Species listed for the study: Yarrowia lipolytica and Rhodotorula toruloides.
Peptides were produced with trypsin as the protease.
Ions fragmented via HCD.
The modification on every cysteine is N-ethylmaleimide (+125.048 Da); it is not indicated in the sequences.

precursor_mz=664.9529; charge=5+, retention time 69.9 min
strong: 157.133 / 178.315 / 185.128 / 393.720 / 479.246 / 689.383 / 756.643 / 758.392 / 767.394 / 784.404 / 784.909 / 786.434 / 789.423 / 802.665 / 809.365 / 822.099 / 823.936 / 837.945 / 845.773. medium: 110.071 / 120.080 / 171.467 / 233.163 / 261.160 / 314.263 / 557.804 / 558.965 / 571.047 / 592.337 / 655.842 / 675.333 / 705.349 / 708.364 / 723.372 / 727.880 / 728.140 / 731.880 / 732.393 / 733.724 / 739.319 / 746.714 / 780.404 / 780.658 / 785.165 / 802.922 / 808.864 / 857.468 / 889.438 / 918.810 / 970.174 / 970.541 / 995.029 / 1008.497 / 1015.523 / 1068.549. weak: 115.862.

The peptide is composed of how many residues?
33 residues long.

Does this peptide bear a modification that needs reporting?
No, nothing to report.

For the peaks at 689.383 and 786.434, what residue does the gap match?
The observed gap, 97.051, agrees with the residue mass of proline (P), 97.053.

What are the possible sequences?
#1 LALDGPPHSPHPLSNLPNGLDHALAPPLSSGTK	99%

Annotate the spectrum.
imm(H) = 110.071; a(2) = 157.133; b(2) = 185.128; y(8)^2 = 393.720; y(5) = 479.246; y(17)^3 = 558.965; y(6) = 592.337; y(7) = 689.383; y(15)^2 = 732.393; y(22)^3 = 733.724; b(15)-H2O^2 = 758.392; b(15)^2 = 767.394; y(16)-H2O^2 = 780.404; b(23)^3 = 784.404; y(8) = 786.434; y(16)^2 = 789.423; b(24)^3 = 822.099; b(16)^2 = 823.936; y(17)^2 = 837.945; b(25)^3 = 845.773; y(9) = 857.468; y(27)^3 = 918.810; y(29)^3 = 970.174; y(10) = 970.541; y(20)^2 = 995.029; y(30)^3 = 1008.497

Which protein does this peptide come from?
Protein kinase-like domain-containing protein (AAT19DRAFT_14180, A0A2T0AAX0, Rhodotorula toruloides), residues 554 to 586; number of other genes with the same peptide: 1.